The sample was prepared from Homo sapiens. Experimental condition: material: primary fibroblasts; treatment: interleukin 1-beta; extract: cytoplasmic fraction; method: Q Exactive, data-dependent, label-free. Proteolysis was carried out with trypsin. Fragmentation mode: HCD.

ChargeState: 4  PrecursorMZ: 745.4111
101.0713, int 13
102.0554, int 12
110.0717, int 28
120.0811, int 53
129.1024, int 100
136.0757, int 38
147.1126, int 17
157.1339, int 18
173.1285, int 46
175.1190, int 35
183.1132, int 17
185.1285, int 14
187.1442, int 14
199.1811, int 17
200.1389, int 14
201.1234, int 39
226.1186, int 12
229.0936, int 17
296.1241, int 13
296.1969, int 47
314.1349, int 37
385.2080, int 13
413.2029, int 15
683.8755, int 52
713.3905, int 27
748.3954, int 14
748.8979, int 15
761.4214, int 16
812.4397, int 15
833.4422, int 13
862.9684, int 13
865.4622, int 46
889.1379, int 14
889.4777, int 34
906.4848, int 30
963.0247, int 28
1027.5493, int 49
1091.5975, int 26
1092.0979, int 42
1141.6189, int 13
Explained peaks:
- y1, 175.1190
- y6, 713.3905
- y12++, 683.8755
- y13++, 748.3954
- y14++, 812.4397
- y15++, 862.9684
- y16++, 906.4848
- y17++, 963.0247
- y18++, 1027.5493
- y19++, 1091.5975
- y23+++, 865.4622
- y24+++, 889.1379
- b2, 201.1234
- b2-H2O, 183.1132
- b3-H2O, 296.1969
- a2, 173.1285
- internal-LA-CO, 157.1339
- internal-LA, 185.1285
- internal-PQ, 226.1186
- internal-PTD-H2O, 296.1241
- internal-PTD, 314.1349
- internal-PTDV, 413.2029
- Q immonium, 101.0713
- E immonium, 102.0554
- y13++ 13C, 748.8979
- y24+++ 13C, 889.4777
- y19++ 13C, 1092.0979
Candidate peptides:
* ISLAPTDVKELSTKEPGRTLEPQELAR - 99%
PTMs: none; Calculated monoisotopic mass: 2977.6084 Da; Matched intensity: 67%; Protein: Ataxin-2-like protein (ATXN2L, Q8WWM7); Position in protein: 499-525; Protein's organism: Homo sapiens; Measured neutral mass: 2977.615 Da; Residues the ladder does not order: I1-S2, P5-V8, P16-E21, P22-A26